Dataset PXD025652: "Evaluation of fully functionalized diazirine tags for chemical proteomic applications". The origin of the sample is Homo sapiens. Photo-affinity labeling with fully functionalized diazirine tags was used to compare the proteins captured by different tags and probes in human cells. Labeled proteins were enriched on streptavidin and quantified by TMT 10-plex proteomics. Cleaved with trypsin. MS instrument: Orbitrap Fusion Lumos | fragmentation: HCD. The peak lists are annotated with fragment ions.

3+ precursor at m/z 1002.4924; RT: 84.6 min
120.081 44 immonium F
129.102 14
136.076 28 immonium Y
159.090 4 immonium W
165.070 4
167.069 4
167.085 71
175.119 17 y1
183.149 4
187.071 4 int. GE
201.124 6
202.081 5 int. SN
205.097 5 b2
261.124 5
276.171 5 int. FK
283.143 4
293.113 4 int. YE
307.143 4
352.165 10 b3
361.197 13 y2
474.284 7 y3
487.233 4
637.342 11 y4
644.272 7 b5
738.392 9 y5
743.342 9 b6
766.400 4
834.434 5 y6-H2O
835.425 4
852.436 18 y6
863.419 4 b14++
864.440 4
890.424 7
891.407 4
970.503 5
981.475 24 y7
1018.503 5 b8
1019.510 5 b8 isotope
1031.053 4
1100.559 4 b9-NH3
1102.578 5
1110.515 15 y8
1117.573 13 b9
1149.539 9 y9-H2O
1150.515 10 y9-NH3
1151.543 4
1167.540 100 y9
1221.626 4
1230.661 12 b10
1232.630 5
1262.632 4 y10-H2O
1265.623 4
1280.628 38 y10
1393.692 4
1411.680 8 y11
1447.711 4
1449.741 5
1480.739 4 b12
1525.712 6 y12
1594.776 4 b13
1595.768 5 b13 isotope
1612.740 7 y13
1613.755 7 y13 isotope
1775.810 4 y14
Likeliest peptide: FGFYEVFKVLYSNMLGEENTYLWR
Estimated confidence: firm
Competing matches: none
Elemental formula: C144H201N31O38S
Precursor mass error: +2.8 ppm
Backbone bonds with an ion: 20 of 23
Protein: Solute carrier family 25 member 3 (SLC25A3, Q00325)
Protein positions: 138-161
Taxon: Homo sapiens
Residues whose order the peaks leave open: F1-G2, Y4-E5, F7-K8